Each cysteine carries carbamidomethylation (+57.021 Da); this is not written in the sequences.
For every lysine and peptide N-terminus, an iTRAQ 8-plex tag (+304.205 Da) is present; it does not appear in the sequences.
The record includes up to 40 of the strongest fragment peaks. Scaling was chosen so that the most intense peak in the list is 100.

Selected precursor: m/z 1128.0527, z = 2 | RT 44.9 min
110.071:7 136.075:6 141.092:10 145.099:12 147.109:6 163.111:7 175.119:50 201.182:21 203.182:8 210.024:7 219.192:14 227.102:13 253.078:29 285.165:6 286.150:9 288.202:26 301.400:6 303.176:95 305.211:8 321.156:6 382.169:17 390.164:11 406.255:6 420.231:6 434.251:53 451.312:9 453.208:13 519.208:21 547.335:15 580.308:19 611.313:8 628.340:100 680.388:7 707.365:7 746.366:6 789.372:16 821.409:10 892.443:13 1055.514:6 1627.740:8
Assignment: EICNAYTELNDPLDQR (confident)
Formula: C88[13C]7H151N26[15N]O34S | Calculated monoisotopic mass: 2254.0843 Da | Error: +2.9 ppm | Matched intensity: 58% | Bond coverage: 9 of 15 | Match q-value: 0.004 | Source protein: Lysine--tRNA ligase (C7M84_017524, A0A3R7QE51) | Observed mass: 2254.091 Da
Interpreted peaks: 136.08 -> imm Y; 175.12 -> y1; 285.17 -> y2-18; 286.15 -> y2-17; 303.18 -> y2; 305.21 -> tag ion; 406.26 -> a1; 434.25 -> b1; 547.34 -> b2; 611.31 -> y5-17; 628.34 -> y5; 707.37 -> b3; 821.41 -> b4; 892.44 -> b5; 1055.51 -> b6; 1627.74 -> b11

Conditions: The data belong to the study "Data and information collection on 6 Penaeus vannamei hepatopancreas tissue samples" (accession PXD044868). The sample material stems from Penaeus vannamei. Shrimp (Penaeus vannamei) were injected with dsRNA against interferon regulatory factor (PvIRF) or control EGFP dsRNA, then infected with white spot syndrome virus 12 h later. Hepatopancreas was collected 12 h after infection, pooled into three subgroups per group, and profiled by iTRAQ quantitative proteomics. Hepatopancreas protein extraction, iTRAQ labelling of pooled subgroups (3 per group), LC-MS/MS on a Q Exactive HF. Conditions of this sample: material: hepatopancreas; treatment: white spot syndrome virus infection; time: 12 h post infection. Peptides were produced with trypsin as the protease. The data come from Q Exactive HF.